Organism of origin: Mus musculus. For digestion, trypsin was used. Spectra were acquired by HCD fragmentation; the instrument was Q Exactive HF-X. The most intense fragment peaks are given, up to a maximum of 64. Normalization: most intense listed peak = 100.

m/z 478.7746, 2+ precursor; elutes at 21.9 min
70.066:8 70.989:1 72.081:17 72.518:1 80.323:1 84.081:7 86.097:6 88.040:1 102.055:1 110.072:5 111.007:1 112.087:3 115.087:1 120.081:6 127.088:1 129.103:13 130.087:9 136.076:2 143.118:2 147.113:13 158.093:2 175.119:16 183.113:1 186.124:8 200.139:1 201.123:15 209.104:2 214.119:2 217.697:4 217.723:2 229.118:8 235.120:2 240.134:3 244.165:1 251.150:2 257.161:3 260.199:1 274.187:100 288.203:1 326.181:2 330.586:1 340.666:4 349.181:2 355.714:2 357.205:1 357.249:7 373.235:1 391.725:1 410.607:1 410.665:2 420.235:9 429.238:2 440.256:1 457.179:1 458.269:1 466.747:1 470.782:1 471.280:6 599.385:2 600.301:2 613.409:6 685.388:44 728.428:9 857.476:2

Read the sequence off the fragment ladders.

From precursor m/z 478.7746 and charge 2+, the neutral mass comes to 955.535 Da.

Stepping through the y ions from the C-terminus, beginning from water plus a proton (19.018):
y1 147.113: +128.095 = K
y2 260.199: +113.086 = L/I
y3 357.249: +97.050 = P
y5 599.385: +242.136 = maybe E + L/I, or K + N; order not shown
y6 728.428: +129.043 = E
y7 857.476: +129.048 = E
Gap between the last y ion and the whole peptide (MH+): 99.07 = V

b series, N-terminal residue first, counted from a proton (1.007):
b2 229.118: +228.111 = maybe D + L/I, or E + V, or M + P; order not shown
b(n) 600.301: +371.183 = a gap that this step does not resolve
From the last b ion to the whole peptide (MH+ - H2O): 338.23 = a gap that this step does not resolve

That gives VEE[242.136]PLK; these steps do not settle the rest. L is written for L/I.

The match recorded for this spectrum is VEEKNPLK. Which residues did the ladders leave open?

The gap of 242.136 is KN, calculated 242.138.
The peptide's calculated mass is 955.534 Da.

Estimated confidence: near certain
Annotated peaks: {"P immonium": 70.066, "V immonium": 72.081, "K-NH3 immonium": 84.081, "L/I immonium": 86.097, "E immonium": 102.055, "y1-H2O": 129.103, "y1-NH3": 130.087, "y1": 147.113, "a2": 201.123, "b2": 229.118, "b4-NH3^2": 235.120, "y2": 260.199, "b6-NH3^2": 340.666, "b6^2": 349.181, "y6-H2O^2": 355.714, "y3": 357.249, "y7-H2O^2": 420.235, "y7^2": 429.238, "y5": 599.385, "b5": 600.301, "y6": 728.428, "y7": 857.476}